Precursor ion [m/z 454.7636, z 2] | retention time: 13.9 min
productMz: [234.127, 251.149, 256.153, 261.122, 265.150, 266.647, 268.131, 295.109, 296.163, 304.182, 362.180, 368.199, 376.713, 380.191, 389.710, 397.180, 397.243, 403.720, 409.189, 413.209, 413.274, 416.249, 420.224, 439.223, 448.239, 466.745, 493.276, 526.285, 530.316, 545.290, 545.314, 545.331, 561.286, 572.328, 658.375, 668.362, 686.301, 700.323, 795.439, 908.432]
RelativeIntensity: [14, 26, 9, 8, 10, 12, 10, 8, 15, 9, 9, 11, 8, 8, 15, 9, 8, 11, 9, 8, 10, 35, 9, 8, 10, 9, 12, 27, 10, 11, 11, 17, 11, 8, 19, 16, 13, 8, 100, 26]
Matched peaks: 251.15: b2 | 362.18: internal-HIE-18 | 380.19: internal-HIE | 389.71: y7-17^2 | 416.25: y4 | 493.28: b4 | 545.29: y5 | 658.38: y6 | 795.44: y7
Candidates:
* LHIEPTAK - high
PTMs: none; Monoisotopic mass: 907.5127 Da; Precursor mass error: -0.1 ppm; Share of listed intensity explained: 40%; From protein: Transcriptional regulator, IclR family (BruAb2_0237, F8WJU8); Location: 4-11; Protein's organism: Brucella abortus; Precursor neutral mass: 907.513 Da

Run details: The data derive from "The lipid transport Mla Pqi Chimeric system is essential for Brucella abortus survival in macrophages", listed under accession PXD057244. Sample from Brucella abortus. Recorded for this sample: material: cell lysate; extract: Strep-tag affinity pull-down of MpcA (MagStrep XT beads). Digest: trypsin. Acquisition was done on timsTOF Pro.